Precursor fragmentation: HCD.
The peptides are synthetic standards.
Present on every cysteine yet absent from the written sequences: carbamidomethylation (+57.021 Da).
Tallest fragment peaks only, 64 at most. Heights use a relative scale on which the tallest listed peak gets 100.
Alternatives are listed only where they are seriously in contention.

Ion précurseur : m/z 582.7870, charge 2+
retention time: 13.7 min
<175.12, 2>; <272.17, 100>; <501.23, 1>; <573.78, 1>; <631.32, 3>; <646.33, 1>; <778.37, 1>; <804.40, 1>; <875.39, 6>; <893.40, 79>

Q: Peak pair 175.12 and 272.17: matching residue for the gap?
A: Gap of 97.05 observed, consistent with residue mass 97.05 for proline (P).

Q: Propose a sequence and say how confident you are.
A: TGTTSAMKDPR
P(correct): 99%

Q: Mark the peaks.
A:
* 175.12 = y1+
* 272.17 = y2+
* 501.23 = b6-H2O+
* 573.78 = precursor-H2O++
* 646.33 = y5+
* 778.37 = b8+
* 804.40 = y7+
* 875.39 = b9-H2O+
* 893.40 = b9+

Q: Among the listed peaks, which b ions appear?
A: b8 and b9.

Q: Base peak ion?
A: The peak at m/z 272.17 comes from y2+, that is, the last 2 residues (PR), charge 1+.

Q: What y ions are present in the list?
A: y1, y2, y5 and y7.

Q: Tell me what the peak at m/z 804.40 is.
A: m/z 804.40 is labelled y7+, which refers to the last 7 residues (SAMKDPR), charge 1+.